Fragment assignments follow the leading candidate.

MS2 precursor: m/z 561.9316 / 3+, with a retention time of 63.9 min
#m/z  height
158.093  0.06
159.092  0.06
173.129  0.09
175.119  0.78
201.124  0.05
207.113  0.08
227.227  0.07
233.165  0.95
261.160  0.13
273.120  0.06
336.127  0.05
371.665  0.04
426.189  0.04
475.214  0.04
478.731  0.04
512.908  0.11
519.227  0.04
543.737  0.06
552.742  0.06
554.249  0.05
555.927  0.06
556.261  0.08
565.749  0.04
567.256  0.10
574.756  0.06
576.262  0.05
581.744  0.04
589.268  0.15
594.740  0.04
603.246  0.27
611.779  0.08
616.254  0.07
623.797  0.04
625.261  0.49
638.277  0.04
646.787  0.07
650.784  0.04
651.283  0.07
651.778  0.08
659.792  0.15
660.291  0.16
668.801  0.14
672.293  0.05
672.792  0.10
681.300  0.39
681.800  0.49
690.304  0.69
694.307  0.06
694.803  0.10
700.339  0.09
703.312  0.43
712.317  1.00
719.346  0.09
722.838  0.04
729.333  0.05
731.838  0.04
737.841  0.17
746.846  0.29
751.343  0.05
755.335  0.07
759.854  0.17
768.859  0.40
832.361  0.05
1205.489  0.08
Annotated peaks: none
Suggested sequence: not identified
Observed mass: 1682.773 Da

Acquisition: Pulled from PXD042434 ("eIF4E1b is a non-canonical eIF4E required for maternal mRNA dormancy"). The sample comes from Danio rerio. The proteins had been digested by trypsin. Fragmentation by HCD.